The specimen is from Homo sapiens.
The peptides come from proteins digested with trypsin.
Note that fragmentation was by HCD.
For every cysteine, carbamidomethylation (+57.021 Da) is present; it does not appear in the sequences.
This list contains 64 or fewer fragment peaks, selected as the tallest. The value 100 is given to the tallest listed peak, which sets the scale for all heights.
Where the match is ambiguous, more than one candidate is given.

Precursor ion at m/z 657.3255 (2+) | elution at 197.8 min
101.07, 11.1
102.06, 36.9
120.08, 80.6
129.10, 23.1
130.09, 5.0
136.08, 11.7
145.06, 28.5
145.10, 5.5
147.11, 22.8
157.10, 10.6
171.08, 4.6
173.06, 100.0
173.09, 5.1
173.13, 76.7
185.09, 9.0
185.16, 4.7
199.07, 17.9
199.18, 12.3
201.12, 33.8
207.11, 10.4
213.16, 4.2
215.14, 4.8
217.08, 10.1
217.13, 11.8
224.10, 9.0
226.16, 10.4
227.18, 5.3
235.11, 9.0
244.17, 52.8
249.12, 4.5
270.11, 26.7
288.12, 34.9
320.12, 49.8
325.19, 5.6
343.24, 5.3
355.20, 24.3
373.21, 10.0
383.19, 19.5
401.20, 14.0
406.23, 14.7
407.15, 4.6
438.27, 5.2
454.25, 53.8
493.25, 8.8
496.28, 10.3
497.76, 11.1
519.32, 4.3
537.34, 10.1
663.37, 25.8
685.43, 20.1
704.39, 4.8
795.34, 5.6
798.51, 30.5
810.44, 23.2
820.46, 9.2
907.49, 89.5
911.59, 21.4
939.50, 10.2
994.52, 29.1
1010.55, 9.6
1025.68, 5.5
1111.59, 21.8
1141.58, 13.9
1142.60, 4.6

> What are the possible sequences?
(carb)-EFSPFGSITSAK (confidence 99%)

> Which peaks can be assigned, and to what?
102.06: immonium E
120.08: immonium F
129.10: y1-H2O
130.09: y1-NH3
145.06: a1
147.11: y1
157.10: int(SP-CO)
173.06: b1
185.09: int(SP)
201.12: y2-NH3
207.11: int(FS-CO)
215.14: int(IT)
235.11: int(FS)
320.12: b2
373.21: int(ITSA)
406.23: y4
407.15: b3
454.25: y9++
497.76: y10++
519.32: y5
663.37: y7
810.44: y8
907.49: y9
994.52: y10
1141.58: y11